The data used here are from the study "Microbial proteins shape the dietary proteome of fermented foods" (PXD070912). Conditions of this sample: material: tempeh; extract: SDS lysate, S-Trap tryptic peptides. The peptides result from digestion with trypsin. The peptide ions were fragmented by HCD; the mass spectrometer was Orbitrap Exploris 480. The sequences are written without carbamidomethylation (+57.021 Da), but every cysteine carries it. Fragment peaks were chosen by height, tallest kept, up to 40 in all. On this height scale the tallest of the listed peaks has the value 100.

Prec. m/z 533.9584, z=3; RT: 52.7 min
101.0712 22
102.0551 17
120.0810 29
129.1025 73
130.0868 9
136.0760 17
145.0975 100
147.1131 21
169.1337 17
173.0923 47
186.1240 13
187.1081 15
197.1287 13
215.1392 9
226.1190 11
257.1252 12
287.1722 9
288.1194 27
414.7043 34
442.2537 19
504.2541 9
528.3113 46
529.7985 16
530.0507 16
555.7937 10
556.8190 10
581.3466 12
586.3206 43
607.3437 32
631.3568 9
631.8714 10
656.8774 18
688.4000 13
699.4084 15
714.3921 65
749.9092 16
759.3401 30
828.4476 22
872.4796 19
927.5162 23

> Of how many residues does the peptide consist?
Its length is 15 residues.

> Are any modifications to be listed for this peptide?
Nope.

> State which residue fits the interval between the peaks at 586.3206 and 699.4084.
Subtraction gives 113.0878, which matches the residue mass of leucine or isoleucine (L/I) (113.0841).

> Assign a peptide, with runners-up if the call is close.
* TADVTGKVELPENVK (prob. 0.99)

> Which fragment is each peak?
145.0975 [a2] | 129.1025 [y1-H2O] | 714.3921 [y13^2] | 173.0923 [b2] | 528.3113 [y9^2] | 586.3206 [y5] | 607.3437 [y11^2] | 288.1194 [b3] | 927.5162 [y8] | 828.4476 [y7] | 147.1131 [y1] | 656.8774 [y12^2] | 102.0551 [imm. E] | 749.9092 [y14^2] | 699.4084 [y6] | 186.1240 [internal-GK] | 556.8190 [y10^2] | 130.0868 [y1-NH3] | 287.1722 [internal-TGK]

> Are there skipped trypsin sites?
Yes; the enzyme missed 1, after K7.

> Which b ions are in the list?
b2 and b3.

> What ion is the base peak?
Peak m/z 145.0975 -> a2: the first 2 residues (TA), charge 1+, minus CO.

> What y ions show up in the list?
y1, y5, y6, y7, y8, y9, y10, y11, y12, y13 and y14.